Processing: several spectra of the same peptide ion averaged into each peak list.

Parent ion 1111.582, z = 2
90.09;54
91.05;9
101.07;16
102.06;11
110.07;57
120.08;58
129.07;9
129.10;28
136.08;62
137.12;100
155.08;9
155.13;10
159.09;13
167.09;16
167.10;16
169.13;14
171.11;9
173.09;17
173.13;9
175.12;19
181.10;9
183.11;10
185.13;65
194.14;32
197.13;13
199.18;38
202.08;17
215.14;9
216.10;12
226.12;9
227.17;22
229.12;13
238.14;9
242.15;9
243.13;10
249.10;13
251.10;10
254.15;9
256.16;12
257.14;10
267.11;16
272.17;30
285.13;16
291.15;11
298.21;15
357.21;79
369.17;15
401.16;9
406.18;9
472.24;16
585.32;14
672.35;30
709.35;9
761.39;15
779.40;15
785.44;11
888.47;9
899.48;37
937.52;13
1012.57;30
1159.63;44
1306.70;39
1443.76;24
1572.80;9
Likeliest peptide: LLDDGK[+8.0142]EHFFINISLDTAR[+10.0083] (confidence 99%)
Modified residues: a heavy SILAC label on K6 and a heavy SILAC label on R19
Calculated monoisotopic mass: 2221.1498 Da
Bonds covered: 14 of 18
Protein's organism: Escherichia coli
Order not shown by the fragments: D3-K6
Identified fragments:
90.09;54 ?
91.05;9 ?
101.07;16 ?
102.06;11 immonium E
110.07;57 immonium H
120.08;58 immonium F
129.07;9 ?
129.10;28 ?
136.08;62 ?
137.12;100 ?
155.08;9 int TA-H2O
155.13;10 ?
159.09;13 ?
167.09;16 ?
167.10;16 ?
169.13;14 ?
171.11;9 ?
173.09;17 int TA
173.13;9 ?
175.12;19 ?
181.10;9 ?
183.11;10 ?
185.13;65 y1
194.14;32 int GK[+8.0142]
197.13;13 ?
199.18;38 a2
202.08;17 ?
215.14;9 ?
216.10;12 ?
226.12;9 ?
227.17;22 b2
229.12;13 int LD
238.14;9 ?
242.15;9 ?
243.13;10 ?
249.10;13 int EH-H2O
251.10;10 ?
254.15;9 ?
256.16;12 y2
257.14;10 int HF-CO
267.11;16 int EH
272.17;30 ?
285.13;16 int HF
291.15;11 ?
298.21;15 ?
357.21;79 y3
369.17;15 ?
401.16;9 int LDDG
406.18;9 ?
472.24;16 y4
585.32;14 y5
672.35;30 y6
709.35;9 ?
761.39;15 b7-H2O
779.40;15 b7
785.44;11 y7
888.47;9 ?
899.48;37 y8
937.52;13 ?
1012.57;30 y9
1159.63;44 y10
1306.70;39 y11
1443.76;24 y12
1572.80;9 y13

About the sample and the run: Source species: Escherichia coli. Fragmentation by HCD.